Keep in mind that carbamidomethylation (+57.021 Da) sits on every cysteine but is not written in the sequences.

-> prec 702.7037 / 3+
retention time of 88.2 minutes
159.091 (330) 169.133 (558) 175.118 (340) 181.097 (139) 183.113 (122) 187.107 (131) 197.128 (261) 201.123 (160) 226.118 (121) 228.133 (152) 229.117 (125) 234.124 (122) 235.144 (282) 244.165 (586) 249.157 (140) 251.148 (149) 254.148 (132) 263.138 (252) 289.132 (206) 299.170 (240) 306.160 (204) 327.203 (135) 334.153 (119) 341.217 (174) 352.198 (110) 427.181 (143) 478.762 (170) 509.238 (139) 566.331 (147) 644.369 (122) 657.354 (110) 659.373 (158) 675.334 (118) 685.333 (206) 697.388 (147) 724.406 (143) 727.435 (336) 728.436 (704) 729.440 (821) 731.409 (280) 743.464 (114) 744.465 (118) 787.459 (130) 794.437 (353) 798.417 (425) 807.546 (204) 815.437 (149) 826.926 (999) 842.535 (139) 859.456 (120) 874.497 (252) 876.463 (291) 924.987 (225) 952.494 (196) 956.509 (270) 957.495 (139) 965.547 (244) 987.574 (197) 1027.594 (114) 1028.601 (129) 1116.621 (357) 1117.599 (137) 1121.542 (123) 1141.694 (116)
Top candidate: SGLPVGPEN[-17.0265]GVELSKEELIR (0.70)
Precursor neutral mass: 2105.089 Da
Fragment matches: {"y15^2": 826.926, "y14^2": 798.417, "y9": 1116.621, "y1": 175.118, "y16^2": 876.463, "y7": 874.497, "y17^2": 924.987, "y8": 987.574, "y5": 659.373, "b19-H2O^2": 957.495, "internal-PVG": 254.148, "y6": 787.459}

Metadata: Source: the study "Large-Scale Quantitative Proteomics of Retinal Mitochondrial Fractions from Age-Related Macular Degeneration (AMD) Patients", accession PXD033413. The analysed material came from Homo sapiens. Conditions of this sample: material: retinal pigment epithelium, organelle-enriched fraction; clinical group: early AMD (Minnesota Grading System stage 2). Proteins were cut into peptides with trypsin. Run on Orbitrap Fusion Lumos.